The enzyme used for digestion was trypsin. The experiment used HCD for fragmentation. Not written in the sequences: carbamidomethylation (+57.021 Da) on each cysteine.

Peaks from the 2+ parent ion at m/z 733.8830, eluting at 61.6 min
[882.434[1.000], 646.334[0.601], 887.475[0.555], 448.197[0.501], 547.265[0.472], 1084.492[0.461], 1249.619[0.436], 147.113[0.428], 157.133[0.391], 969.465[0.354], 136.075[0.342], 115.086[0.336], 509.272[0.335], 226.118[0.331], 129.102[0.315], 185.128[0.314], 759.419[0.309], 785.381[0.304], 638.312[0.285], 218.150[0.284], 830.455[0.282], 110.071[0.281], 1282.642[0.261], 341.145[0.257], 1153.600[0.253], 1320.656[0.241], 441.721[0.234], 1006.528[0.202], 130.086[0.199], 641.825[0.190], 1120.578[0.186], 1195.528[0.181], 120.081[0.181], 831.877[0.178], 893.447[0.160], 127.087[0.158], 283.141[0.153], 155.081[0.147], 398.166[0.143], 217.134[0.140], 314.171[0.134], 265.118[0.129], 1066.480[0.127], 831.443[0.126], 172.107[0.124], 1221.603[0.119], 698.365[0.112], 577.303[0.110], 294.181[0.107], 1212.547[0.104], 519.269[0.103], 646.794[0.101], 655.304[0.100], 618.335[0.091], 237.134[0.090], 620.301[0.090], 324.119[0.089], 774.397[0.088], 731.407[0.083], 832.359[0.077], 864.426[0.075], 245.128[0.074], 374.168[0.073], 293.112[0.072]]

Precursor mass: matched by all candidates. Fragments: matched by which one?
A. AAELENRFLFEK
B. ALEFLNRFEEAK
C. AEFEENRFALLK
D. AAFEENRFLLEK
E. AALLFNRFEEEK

B; ALEFLNRFEEAK. How many b and y ions match? 3 for A, 14 for B, 3 for C, 3 for D and 3 for E.

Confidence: very strong, 99%
Explained peaks: imm. F = 120.081; y1-H2O = 129.102; y1-NH3 = 130.086; y1 = 147.113; a2 = 157.133; b2 = 185.128; y2 = 218.150; b3 = 314.171; int. NRFE = 547.265; y9 2+ = 577.303; y10 2+ = 641.825; y11 2+ = 698.365; y7 = 893.447; y8 = 1006.528; b9 = 1120.578; y9 = 1153.600; b10 = 1249.619; y10 = 1282.642; b11 = 1320.656